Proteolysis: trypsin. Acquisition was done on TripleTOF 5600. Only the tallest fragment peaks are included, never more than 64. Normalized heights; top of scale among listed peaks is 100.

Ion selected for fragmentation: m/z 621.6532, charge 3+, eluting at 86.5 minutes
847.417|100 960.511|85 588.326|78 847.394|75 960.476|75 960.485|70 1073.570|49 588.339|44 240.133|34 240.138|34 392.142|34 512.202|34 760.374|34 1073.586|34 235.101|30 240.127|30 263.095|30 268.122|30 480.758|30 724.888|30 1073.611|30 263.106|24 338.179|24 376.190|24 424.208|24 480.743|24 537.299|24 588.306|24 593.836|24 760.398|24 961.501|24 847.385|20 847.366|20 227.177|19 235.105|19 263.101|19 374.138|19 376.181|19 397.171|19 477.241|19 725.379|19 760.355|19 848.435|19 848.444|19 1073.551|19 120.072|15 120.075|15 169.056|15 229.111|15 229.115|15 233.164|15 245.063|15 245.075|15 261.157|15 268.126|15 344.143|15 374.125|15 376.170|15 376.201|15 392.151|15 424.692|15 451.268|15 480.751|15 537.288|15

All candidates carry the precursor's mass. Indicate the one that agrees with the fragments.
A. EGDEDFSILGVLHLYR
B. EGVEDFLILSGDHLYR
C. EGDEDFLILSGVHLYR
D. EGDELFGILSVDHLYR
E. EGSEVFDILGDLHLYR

Chosen: B (EGVEDFLILSGDHLYR).

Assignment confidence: 99%
Explained peaks:
y2: 338.179
y3: 451.268
y4: 588.326
y6: 760.374
y7: 847.394
y7++: 424.208
y8: 960.485
y8++: 480.751
y9: 1073.570
y9++: 537.288
y10++: 593.836
y12++: 724.888
b3-H2O: 268.126
b4-H2O: 397.171
b5-H2O: 512.202
int VED: 344.143
int DFL: 376.190